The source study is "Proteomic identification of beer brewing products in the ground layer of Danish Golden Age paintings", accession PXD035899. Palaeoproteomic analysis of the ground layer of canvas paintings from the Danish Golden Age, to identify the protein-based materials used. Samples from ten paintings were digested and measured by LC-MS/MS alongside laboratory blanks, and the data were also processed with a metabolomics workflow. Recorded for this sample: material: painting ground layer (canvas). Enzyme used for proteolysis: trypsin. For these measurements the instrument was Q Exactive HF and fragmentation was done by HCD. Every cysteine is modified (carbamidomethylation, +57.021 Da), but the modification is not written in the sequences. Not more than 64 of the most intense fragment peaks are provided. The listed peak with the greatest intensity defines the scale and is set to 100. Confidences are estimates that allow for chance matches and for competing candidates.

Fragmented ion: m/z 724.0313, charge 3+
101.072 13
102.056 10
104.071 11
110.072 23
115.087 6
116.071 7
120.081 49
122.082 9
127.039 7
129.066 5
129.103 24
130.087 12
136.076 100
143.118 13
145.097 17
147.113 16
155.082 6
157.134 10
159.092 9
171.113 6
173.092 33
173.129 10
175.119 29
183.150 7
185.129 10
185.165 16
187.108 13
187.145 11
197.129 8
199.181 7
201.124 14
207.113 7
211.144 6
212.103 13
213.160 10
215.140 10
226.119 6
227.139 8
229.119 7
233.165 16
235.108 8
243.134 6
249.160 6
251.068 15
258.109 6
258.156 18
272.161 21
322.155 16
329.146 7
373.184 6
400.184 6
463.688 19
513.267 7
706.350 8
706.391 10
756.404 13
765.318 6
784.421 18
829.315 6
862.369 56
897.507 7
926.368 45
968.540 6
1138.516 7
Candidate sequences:
  TAVIAEQAIAYLPNYDDM(+15.99)R [fairly high]
Modifications: oxidation on M18
Calculated monoisotopic mass: 2169.0412 Da
Mass error: +14.2 ppm
Explained intensity: 49%
Bond coverage: 9 of 18
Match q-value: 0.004
Protein match: Pyruvate kinase 1 (CDC19, P00549)
Organism: Saccharomyces cerevisiae
Measured neutral mass: 2169.072 Da
Peak annotations: imm. Y 136.08, y7-CH4SO 862.37, y7 926.37, b2 173.09, y1 175.12, b3 272.16, y7^2+ 463.69, b8 784.42, y2-CH4SO 258.16, a2 145.10, y2 322.16, imm. Q 101.07, imm. E 102.06, int(AEQ) 329.15, b9 897.51, y9-CH4SO 1138.52, y6 829.32, y3-CH4SO 373.18, int(AEQA) 400.18, y6-CH4SO 765.32, b10 968.54, b2-H2O 155.08